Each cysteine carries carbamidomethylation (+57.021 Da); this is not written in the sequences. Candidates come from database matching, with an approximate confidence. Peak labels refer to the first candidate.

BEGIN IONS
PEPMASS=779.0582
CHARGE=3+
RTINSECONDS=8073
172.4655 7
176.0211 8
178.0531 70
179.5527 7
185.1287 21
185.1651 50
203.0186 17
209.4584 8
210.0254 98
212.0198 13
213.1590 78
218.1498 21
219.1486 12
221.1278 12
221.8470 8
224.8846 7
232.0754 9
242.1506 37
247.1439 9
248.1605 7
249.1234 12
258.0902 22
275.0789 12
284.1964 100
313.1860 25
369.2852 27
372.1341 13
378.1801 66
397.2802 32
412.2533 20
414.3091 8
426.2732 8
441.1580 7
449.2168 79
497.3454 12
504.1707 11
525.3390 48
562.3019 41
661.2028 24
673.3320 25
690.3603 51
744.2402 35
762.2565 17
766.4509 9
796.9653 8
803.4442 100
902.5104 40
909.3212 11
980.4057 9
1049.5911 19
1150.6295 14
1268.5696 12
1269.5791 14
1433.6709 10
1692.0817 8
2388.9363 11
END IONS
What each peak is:
185.1287	int(LA)
185.1651	a2
213.1590	b2
218.1498	y2
219.1486	int(FV-CO)
221.1278	int(TF-CO)
232.0754	int(AC)
242.1506	int(IQ)
247.1439	int(FV)
249.1234	int(TF)
258.0902	int(PC)
275.0789	int(CN)
284.1964	b3
313.1860	int(AIQ)
369.2852	a4
372.1341	int(PCN)
378.1801	y3
397.2802	b4
426.2732	int(LAIQ)
449.2168	y4
497.3454	a5
525.3390	b5
562.3019	y5
661.2028	int(PCNCE)
673.3320	y6-NH3
690.3603	y6
762.2565	int(PCNCET)
803.4442	y7
902.5104	y8
1150.6295	y10
1268.5696	b11-H2O
1269.5791	b11-H2O isotope
What it could be:
  VLAIQPCNCETFVLQLACAK: 99%
Chemical formula: C101H167N27O30S3
Matched intensity: 71%
Bonds covered: 12 of 19
Residues whose order the peaks leave open: V1-L2, P6-E10, T11-F12, A19-K20

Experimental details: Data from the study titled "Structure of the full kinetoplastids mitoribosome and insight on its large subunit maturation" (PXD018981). Species in the dataset: Leishmania tarentolae and Trypanosoma cruzi cruzi. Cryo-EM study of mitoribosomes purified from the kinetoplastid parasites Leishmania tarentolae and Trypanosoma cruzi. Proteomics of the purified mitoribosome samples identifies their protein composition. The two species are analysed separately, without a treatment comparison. Digestion enzyme: trypsin. Acquisition was done on Q Exactive.